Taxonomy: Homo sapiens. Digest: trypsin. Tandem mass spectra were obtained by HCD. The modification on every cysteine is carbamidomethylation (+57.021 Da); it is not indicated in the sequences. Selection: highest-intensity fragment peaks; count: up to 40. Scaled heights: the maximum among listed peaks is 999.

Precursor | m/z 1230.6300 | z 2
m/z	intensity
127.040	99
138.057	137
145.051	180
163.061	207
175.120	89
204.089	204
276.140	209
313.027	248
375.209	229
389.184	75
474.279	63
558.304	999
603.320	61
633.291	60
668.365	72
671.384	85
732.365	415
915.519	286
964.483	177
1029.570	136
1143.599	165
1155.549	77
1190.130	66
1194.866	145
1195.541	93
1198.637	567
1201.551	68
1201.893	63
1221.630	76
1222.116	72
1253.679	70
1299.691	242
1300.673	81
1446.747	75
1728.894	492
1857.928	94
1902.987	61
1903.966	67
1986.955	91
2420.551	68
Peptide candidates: {"M[Oxidation]KVVEEPNAFGVNNPFLPQASR": 0.99}
Formula: C109H170N30O33S; Monoisotopic mass: 2459.2267 Da; Error: +7.6 ppm; Backbone bonds with an ion: 12 of 21; Protein: N-acetylglucosamine-1-phosphotransferase subunit gamma (GNPTG, Q9UJJ9); Protein's organism: Homo sapiens; Measured neutral mass: 2459.245 Da; Order taken from the database: M1-K2, P7-A9, G11-V12, P15-F16, P18-S21
Fragment ions:
175.120	y1
276.140	b2
375.209	b3
474.279	b4
558.304	y5
603.320	b5
668.365	b6-CH4SO
671.384	y6
732.365	b6
915.519	y8
1143.599	y10
1198.637	parent-CH4SO 2+
1201.551	b11-NH3
1221.630	parent-H2O 2+
1222.116	parent-NH3 2+
1299.691	y12
1446.747	y13
1728.894	y16
1857.928	y17